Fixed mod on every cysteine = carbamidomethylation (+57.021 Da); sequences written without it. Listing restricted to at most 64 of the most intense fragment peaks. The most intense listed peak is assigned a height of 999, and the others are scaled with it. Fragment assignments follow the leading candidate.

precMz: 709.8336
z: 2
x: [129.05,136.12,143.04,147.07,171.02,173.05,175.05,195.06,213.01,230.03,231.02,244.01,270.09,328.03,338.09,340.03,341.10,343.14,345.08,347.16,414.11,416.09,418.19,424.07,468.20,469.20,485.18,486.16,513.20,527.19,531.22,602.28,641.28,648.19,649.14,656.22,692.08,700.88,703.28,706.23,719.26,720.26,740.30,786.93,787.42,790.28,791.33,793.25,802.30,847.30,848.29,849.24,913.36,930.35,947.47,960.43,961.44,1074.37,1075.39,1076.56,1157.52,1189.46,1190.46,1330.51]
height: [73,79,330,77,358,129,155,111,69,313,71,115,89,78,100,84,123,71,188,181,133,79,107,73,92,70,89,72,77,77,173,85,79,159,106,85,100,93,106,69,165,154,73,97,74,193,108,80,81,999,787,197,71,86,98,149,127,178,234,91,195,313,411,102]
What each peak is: 175.05 y1 +R, 338.09 y2 +Y, 485.18 y3 +F, 648.19 y4 +Y, 719.26 y5 +A, 790.28 y6 +A, 847.30 y7 +G, 424.07 y7++, 960.43 y8 +L, 1074.37 y9 +N, 1189.46 y10 +D, 230.03 b2 +TQ, 345.08 b3 +D, 468.20 y3-NH3, 213.01 b2-NH3, 328.03 b3-NH3, 700.88 prec-H2O++, 136.12 imm(Y), 791.33 y6 iso1
Putative IDs:
1. TQDNLGAAYFYR, 90%
Formula: C64H91N17O20; Calculated mass: 1417.6626 Da; Matched intensity: 37%; Organism: Trichodesmium erythraeum; Observed mass: 1417.653 Da; Order taken from the database: T1-Q2

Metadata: Source species: Trichodesmium erythraeum IMS101. The protein sample was treated with trypsin for digestion. Instrument for these spectra: Orbitrap Fusion. Expect fragment mass errors of up to 0.5 m/z.